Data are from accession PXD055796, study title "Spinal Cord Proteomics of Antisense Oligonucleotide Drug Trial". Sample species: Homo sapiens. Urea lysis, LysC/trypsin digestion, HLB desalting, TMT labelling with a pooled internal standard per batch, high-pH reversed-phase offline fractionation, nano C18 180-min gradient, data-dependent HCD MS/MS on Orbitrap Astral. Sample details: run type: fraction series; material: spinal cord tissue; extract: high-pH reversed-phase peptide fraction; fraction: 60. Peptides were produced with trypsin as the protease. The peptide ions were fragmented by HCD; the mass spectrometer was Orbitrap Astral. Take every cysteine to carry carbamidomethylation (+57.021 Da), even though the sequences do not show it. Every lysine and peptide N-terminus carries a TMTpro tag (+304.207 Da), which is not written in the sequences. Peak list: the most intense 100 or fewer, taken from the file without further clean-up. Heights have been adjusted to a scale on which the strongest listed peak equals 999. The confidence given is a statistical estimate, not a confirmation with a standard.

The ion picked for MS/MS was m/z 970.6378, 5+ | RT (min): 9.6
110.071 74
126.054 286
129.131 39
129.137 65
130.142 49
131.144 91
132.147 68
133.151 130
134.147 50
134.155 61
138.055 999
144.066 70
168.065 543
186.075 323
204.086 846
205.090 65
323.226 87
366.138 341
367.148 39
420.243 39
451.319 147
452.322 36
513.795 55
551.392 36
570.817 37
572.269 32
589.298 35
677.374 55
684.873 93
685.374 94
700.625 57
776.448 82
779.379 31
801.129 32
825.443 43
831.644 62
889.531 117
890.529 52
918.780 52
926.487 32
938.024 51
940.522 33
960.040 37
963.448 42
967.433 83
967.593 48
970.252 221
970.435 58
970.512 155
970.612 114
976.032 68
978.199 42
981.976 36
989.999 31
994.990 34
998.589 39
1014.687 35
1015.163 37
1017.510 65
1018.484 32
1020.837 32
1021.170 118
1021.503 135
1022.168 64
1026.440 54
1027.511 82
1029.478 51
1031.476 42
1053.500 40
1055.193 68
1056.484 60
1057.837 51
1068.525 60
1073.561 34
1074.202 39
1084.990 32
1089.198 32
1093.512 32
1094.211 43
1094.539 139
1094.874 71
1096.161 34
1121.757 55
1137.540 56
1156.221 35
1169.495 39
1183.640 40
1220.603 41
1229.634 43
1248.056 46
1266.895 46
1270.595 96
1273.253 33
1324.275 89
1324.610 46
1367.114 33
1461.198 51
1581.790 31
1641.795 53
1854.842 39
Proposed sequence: DGSIVIHNLDYSDNGTFTCDVK carrying about 1769 Da of N-glycan of unsettled composition, taking the precursor as the M+2 isotope peak [fairly confident]
Fragment ions: 451.319 y1, 825.443 y4, 926.487 y5, 1073.561 y6, 420.243 b1, 677.374 b4, 776.448 b5, 889.531 b6, 513.795 b7^2+, 570.817 b8^2+, 684.873 b10^2+, 994.990 b16-NH3^2+, 1068.525 b17-NH3^2+, 138.055 oxonium HexNAc fragment, 144.066 oxonium HexNAc fragment, 168.065 oxonium HexNAc-2H2O, 186.075 oxonium HexNAc-H2O, 204.086 oxonium HexNAc, 366.138 oxonium HexHexNAc, 1094.539 Y1^3+, 1324.275 Y5^3+, 110.071 immonium H, 129.131 reporter, 129.137 reporter, 130.142 reporter, 131.144 reporter, 132.147 reporter, 133.151 reporter, 134.147 reporter, 134.155 reporter, 205.090 oxonium HexNAc iso1, 452.322 y1 iso1, 685.374 b10^2+ iso1, 890.529 b6 iso1, 1094.874 Y1^3+ iso1, 1324.610 Y5^3+ iso1